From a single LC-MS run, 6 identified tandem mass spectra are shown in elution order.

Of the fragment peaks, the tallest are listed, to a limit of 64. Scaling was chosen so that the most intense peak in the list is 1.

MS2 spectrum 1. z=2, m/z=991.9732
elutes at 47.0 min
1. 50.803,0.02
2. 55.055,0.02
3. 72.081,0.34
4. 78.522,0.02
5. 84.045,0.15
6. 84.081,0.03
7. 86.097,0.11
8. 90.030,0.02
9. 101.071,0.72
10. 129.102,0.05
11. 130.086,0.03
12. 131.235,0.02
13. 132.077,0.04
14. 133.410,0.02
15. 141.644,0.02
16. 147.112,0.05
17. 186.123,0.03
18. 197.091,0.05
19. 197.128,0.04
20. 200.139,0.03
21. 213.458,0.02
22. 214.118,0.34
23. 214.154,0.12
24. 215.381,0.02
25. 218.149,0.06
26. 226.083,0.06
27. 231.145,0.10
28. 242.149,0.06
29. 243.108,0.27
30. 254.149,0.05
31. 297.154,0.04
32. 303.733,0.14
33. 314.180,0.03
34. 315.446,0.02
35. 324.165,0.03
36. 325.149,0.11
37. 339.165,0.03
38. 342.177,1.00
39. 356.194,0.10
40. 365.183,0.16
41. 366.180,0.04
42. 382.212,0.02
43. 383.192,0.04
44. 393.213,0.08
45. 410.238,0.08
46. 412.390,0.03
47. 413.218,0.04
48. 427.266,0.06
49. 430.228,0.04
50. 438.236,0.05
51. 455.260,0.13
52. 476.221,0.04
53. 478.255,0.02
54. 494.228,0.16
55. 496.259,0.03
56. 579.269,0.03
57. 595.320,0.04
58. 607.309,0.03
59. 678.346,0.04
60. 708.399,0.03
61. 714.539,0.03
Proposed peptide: VNQIGTLSETM[Oxidation]DAIEM[Oxidation]AK, very high
Theoretical neutral mass: 1981.9336 Da
Source protein: Enolase (eno, A0A3F3HFR4)
Organism: Fructobacillus tropaeoli
Marked peaks:
  72.081 imm. V
  84.045 imm. E-18
  84.081 imm. K-17
  86.097 imm. L/I
  101.071 imm. Q
  129.102 y1-18
  130.086 y1-17
  147.112 y1
  186.123 a2
  197.091 b2-17
  200.139 y2-18
  214.118 b2
  214.154 internal QI-28
  218.149 y2
  242.149 internal QI
  243.108 internal NQ
  314.180 a3
  324.165 b3-18
  325.149 b3-17
  342.177 b3
  356.194 internal NQI
  365.183 y3
  427.266 a4
  430.228 y4-64
  438.236 b4-17
  455.260 b4
  476.221 y4-18
  494.228 y4
  595.320 b6-18
  607.309 y5
  678.346 y6
  708.399 b7-18

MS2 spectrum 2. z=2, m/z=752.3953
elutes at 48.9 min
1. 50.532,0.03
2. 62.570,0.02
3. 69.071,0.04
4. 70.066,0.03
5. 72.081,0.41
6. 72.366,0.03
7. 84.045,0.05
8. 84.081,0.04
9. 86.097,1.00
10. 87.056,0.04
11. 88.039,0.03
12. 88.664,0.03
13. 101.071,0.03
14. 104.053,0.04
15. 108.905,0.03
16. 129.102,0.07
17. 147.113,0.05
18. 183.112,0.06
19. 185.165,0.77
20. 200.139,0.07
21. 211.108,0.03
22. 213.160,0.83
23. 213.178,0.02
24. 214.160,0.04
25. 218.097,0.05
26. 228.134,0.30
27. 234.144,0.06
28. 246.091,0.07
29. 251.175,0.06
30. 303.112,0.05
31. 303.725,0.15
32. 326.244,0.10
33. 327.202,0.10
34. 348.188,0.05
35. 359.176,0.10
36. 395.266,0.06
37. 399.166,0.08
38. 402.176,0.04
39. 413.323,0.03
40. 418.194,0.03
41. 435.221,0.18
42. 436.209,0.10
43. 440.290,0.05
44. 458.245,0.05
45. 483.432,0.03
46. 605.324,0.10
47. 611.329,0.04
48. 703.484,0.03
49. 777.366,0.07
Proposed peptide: IVLNMGVGDAVSNSK, very high
Theoretical neutral mass: 1502.7763 Da
Source protein: Large ribosomal subunit protein uL5 (rplE, A0A3F3HBK9)
Organism: Fructobacillus tropaeoli
Marked peaks:
  72.081 imm. V
  84.081 imm. K-17
  86.097 imm. L/I
  87.056 imm. N
  88.039 imm. D
  104.053 imm. M
  129.102 y1-18
  147.113 y1
  185.165 a2
  200.139 internal LN-28
  213.160 b2
  218.097 internal NM-28
  228.134 internal LN
  234.144 y2
  246.091 internal NM
  303.112 internal NMG
  326.244 b3
  327.202 internal VLN
  348.188 y3
  359.176 internal LNM
  418.194 y4-17
  435.221 y4
  440.290 b4
  458.245 internal VLNM
  605.324 y6
  611.329 b6-17
  777.366 y8

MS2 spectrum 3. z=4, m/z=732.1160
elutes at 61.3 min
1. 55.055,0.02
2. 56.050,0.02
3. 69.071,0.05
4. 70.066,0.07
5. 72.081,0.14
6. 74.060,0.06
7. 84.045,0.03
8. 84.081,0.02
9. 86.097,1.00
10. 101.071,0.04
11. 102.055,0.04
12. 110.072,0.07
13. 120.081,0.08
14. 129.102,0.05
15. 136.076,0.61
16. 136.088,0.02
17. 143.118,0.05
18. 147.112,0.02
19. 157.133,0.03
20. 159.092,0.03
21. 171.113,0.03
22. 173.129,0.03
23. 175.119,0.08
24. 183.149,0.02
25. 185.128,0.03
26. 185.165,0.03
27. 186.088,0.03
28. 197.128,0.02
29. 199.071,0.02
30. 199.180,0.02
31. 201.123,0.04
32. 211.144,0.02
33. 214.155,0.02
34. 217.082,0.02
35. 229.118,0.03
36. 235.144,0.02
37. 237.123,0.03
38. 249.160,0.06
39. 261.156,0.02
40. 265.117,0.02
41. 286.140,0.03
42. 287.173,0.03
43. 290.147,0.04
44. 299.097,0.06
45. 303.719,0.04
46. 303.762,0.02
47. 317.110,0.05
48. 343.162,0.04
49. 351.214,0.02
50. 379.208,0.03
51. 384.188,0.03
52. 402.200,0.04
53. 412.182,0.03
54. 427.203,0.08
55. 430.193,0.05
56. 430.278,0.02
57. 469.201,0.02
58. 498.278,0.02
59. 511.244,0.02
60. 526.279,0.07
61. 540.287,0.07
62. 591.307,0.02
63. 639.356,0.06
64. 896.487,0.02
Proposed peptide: IAGHFPAEDTYIDGSGIGDIGSIVLHDR, high
Theoretical neutral mass: 2924.4305 Da
Source protein: Ribonuclease J (rnj, A0ABM9MYS1)
Organism: Fructobacillus tropaeoli
Marked peaks:
  70.066 imm. P
  72.081 imm. V
  74.060 imm. T
  84.045 imm. E-18
  86.097 imm. L/I
  102.055 imm. E
  110.072 imm. H
  120.081 imm. F
  136.076 imm. Y
  143.118 internal GI-28
  157.133 a2
  171.113 internal GI
  173.129 internal SI-28
  175.119 y1
  185.128 b2
  199.071 internal DT-18
  201.123 internal SI
  214.155 a3
  217.082 internal DT
  229.118 internal ID
  237.123 internal TY-28
  265.117 internal TY
  286.140 internal IDG
  290.147 y2
  317.110 internal DGSG
  343.162 internal GIGD
  351.214 a4
  379.208 b4
  427.203 y3
  498.278 a5
  511.244 b10-18^2+
  526.279 b5
  540.287 y4
  639.356 y5
  896.487 y8

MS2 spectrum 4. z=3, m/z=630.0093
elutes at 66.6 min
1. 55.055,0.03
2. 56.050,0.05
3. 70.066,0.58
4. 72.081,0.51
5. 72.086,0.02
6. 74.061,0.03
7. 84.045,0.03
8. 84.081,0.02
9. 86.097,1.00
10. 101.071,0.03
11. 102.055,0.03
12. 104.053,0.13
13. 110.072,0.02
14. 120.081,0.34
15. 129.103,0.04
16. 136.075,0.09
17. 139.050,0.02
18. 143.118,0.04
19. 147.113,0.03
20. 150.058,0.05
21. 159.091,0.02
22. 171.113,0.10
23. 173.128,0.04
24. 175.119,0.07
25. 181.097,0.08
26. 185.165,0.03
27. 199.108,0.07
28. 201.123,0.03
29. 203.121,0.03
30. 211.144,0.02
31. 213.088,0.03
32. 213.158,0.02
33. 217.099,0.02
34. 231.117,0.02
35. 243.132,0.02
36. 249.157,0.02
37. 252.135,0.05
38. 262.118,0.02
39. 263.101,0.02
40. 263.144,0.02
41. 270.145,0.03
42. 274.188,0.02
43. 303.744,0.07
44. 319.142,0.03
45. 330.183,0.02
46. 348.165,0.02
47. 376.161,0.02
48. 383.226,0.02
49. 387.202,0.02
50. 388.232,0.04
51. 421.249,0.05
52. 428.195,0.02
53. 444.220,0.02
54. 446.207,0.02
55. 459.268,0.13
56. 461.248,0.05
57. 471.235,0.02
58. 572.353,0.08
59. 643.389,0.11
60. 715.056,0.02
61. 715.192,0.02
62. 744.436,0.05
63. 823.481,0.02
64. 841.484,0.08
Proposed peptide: GGFGGLGGTMVLPTALANVR, very high
Theoretical neutral mass: 1887.0037 Da
Marked peaks:
  70.066 imm. P
  72.081 imm. V
  74.061 imm. T
  86.097 imm. L/I
  104.053 imm. M
  120.081 imm. F
  143.118 internal GL-28
  171.113 internal GL
  175.119 y1
  181.097 internal PT-18
  185.165 internal VL-28
  199.108 internal PT
  203.121 internal MV-28
  211.144 internal LP
  213.158 internal VL
  231.117 internal MV
  252.135 internal PTA-18
  262.118 b3
  270.145 internal PTA
  274.188 y2
  319.142 b4
  348.165 a5
  376.161 b5
  383.226 internal LPTA
  388.232 y3
  421.249 y8^2+
  459.268 y4
  471.235 b6-18
  572.353 y5
  643.389 y6
  744.436 y7
  823.481 y8-18
  841.484 y8

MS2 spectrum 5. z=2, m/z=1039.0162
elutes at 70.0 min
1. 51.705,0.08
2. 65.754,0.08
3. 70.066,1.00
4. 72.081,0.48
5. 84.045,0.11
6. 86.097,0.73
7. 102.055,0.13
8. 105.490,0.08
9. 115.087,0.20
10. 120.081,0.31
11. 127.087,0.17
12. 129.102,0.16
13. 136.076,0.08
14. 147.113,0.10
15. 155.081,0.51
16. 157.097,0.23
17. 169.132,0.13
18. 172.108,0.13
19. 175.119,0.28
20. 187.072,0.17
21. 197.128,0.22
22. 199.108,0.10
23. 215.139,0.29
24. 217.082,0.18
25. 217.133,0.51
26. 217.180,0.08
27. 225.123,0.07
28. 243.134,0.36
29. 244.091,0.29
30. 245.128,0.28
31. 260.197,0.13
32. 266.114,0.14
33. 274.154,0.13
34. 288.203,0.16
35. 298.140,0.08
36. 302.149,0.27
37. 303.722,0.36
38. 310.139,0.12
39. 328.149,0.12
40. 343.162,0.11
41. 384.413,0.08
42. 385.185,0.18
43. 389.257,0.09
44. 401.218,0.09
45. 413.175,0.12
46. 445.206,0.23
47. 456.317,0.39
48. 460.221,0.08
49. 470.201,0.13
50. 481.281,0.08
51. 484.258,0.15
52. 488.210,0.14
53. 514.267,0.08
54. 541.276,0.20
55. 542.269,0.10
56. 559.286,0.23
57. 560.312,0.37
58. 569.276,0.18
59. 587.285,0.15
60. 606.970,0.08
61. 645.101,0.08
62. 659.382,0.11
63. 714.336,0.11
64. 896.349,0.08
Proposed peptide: VGEGPFPTELFDEVGNTIR, high
Theoretical neutral mass: 2076.0164 Da
Source protein: Adenylosuccinate synthetase (purA, A0ABN9YI06)
Organism: Fructobacillus tropaeoli
Marked peaks:
  70.066 imm. P
  72.081 imm. V
  84.045 imm. E-18
  86.097 imm. L/I
  102.055 imm. E
  120.081 imm. F
  129.102 a2
  157.097 b2
  175.119 y1
  244.091 internal GEG
  288.203 y2
  302.149 internal GPF
  310.139 internal PTE-18
  328.149 internal PTE
  343.162 b4
  389.257 y3
  559.286 a6
  560.312 y5
  569.276 b6-18
  587.285 b6
  659.382 y6

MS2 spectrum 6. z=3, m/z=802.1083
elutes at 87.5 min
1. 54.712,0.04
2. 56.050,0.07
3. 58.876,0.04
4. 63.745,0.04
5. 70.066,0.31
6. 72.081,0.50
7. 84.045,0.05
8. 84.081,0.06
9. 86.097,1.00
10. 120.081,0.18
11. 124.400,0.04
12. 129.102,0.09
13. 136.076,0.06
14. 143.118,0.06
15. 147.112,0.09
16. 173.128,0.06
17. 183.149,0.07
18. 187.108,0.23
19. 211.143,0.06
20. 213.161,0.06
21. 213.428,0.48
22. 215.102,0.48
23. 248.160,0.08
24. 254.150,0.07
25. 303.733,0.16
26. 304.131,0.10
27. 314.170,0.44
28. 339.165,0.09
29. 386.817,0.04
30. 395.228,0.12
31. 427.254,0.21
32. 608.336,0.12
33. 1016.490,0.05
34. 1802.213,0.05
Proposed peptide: DVVLLDVTPLSLGIETMGGVFTK, high
Theoretical neutral mass: 2403.2971 Da
Source protein: Chaperone protein DnaK (dnaK, A0ABN9YJH5)
Organism: Fructobacillus tropaeoli
Marked peaks:
  70.066 imm. P
  72.081 imm. V
  84.045 imm. E-18
  84.081 imm. K-17
  86.097 imm. L/I
  120.081 imm. F
  129.102 y1-18
  147.112 y1
  183.149 internal PL-28
  187.108 a2
  211.143 internal PL
  213.161 internal VL
  215.102 b2
  248.160 y2
  314.170 b3
  395.228 y3
  427.254 b4
  608.336 y6

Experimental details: The origin of the sample is Fructobacillus tropaeoli. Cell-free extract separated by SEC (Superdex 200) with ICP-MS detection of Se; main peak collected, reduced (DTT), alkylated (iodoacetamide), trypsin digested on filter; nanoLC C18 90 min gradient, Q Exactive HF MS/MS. The sample: strain: CRL 2034; material: cell-free extract; medium: MRSf; time: 24 h growth; extract: size-exclusion chromatography selenium peak fraction, trypsin digest. The enzyme used for digestion was trypsin. Instrument and fragmentation method: Q Exactive HF, HCD.